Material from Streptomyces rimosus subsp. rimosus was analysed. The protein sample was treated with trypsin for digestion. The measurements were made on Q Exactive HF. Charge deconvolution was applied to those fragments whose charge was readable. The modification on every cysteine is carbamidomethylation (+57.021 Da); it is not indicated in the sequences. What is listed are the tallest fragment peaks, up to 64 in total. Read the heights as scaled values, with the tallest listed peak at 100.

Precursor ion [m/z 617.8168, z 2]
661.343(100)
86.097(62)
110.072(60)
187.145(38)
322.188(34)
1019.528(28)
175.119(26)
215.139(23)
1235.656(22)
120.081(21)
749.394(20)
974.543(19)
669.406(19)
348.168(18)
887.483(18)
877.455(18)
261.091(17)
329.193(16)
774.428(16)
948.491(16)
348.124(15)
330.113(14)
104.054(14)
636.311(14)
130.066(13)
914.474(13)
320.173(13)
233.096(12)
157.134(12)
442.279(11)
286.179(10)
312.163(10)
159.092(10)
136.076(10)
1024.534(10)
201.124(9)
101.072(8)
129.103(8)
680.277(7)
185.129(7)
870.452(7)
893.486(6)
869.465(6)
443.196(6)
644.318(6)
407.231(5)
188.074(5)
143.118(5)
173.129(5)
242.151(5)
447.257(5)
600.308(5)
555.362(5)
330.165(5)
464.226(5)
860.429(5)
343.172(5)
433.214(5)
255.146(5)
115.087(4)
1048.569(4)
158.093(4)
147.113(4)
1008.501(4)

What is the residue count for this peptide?
A total of 11 residues.

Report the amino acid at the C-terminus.
R, that is, arginine.

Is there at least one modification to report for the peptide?
Negative.

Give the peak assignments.
- y1, 175.119
- y6, 661.343
- y7, 774.428
- y9, 974.543
- b2, 261.091
- b3, 348.124
- y1-NH3, 158.093
- y3-NH3, 343.172
- y6-NH3, 644.318
- b3-H2O, 330.113
- b4-H2O, 443.196
- a2, 233.096
- int ESL, 330.165
- imm L/I, 86.097
- imm M, 104.054
- imm F, 120.081

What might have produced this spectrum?
MESLLPGFNAR (0.99)

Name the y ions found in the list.
y1, y6, y7 and y9.